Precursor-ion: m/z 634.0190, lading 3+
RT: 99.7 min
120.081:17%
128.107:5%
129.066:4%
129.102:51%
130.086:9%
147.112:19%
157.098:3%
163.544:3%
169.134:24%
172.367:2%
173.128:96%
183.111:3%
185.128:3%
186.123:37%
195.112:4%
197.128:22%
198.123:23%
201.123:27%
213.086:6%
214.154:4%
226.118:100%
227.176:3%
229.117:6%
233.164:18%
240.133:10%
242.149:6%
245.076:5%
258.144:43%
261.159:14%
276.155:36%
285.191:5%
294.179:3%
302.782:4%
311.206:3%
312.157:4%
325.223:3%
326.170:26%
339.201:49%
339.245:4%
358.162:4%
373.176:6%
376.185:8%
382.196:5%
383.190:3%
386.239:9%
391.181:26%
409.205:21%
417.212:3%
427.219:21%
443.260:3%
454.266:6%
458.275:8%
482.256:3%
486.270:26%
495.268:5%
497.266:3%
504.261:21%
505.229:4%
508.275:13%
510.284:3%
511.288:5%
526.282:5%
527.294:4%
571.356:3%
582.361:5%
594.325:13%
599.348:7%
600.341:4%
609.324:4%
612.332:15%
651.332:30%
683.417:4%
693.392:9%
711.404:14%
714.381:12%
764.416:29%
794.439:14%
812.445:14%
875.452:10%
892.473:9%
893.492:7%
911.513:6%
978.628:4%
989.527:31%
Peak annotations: 147.112 y1, 276.155 y2, 391.181 y3, 504.261 y4, 651.332 y5, 326.170 y5^2, 764.416 y6, 892.473 y7, 989.527 y8, 495.268 y8^2, 201.123 b2, 258.144 b3, 386.239 b4, 242.149 b5^2, 582.361 b6, 711.404 b7, 812.445 b8, 911.513 b9, 129.102 y1-H2O, 130.086 y1-NH3, 875.452 y7-NH3, 183.111 b2-H2O, 240.133 b3-H2O, 693.392 b7-H2O, 794.439 b8-H2O, 173.128 a2, 157.098 int. VG, 169.134 int. PV-CO, 186.123 int. GK, 197.128 int. PV, 198.123 int. PQ-CO, 226.118 int. PQ, 229.117 int. VE, 233.164 int. IF-CO, 245.076 int. DE, 261.159 int. IF, 285.191 int. VGK, 325.223 int. KPV, 339.201 int. PQI, 358.162 int. IDE, 376.185 int. FID, 427.219 int. PVET, 454.266 int. KPVE, 486.270 int. PQIF, 505.229 int. FIDE, 526.282 int. PVETV, 714.381 int. PQIFID, 120.081 immonium F
Proposed sequence: TVGKPVETVPQIFIDEK [99%]
Modified residues: none
Chemical formula: C87H142N20O27
Monoisotopic mass: 1899.0353 Da
Matched intensity: 83%
Species: Proteus mirabilis
Measured neutral mass: 1899.035 Da

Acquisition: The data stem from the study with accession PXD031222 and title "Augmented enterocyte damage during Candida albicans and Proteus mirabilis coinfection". The study's record names Candida albicans and Proteus mirabilis HI4320. Sample conditions: strain: HI4320; medium: KBM cell culture medium; treatment: none (unconditioned medium); time: 5 h. Digested with trypsin. The instrument was Q Exactive HF.